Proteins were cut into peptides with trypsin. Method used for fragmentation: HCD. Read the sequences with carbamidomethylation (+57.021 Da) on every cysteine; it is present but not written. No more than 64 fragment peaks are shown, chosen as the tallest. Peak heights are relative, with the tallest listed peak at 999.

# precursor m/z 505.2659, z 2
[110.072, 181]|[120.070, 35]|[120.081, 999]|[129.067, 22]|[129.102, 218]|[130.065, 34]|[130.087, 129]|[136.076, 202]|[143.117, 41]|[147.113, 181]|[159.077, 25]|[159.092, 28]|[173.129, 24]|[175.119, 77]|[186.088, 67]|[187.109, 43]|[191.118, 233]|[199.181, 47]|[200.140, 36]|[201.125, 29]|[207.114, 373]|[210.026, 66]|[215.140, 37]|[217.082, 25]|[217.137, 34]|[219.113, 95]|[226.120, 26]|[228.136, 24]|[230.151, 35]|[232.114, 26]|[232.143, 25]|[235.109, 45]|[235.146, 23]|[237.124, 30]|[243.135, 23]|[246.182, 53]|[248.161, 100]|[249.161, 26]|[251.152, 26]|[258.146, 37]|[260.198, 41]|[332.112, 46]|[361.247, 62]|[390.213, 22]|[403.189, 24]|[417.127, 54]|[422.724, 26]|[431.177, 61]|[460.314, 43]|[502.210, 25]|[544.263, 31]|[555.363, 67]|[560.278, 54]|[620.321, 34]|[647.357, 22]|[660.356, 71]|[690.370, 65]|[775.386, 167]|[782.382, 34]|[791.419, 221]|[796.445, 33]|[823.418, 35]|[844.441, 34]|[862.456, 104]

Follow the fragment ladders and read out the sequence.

Given a precursor m/z of 505.2659 and a charge of 2+, the neutral mass equals 1008.517 Da.

Take water plus a proton (19.018) as the start and read the y series from the C-terminus:
y1 147.113: +128.095 = K
y2 248.161: +101.048 = T
y3 361.247: +113.086 = L/I
y4 460.314: +99.067 = V
y6 690.370: +230.056 = possibly D + D
y7 791.419: +101.049 = T
y8 862.456: +71.037 = A
Mass difference, last y ion to MH+: 147.07 = F

Together the steps give FAT[230.056 Da]VLTK, with each open stretch written as its mass. Each L may be isoleucine.

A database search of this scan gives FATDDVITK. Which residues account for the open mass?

230.056 Da is DD, whose residues add up to 230.054.
Calculated mass 1008.513 Da; observed 1008.517 Da.

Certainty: confident
Labelled peaks:
y_1: 147.113
y_2: 248.161
y_3: 361.247
y_4: 460.314
y_6: 690.370
y_7: 791.419
y_8: 862.456
b_2: 219.113
y_1-18: 129.102
y_1-17: 130.087
y_2-18: 230.151
y_8-18: 844.441
y_8-18^2: 422.724
a_2: 191.118
internal IT: 215.140
internal TD: 217.082
internal TDD: 332.112
internal TDDV: 431.177
imm F: 120.081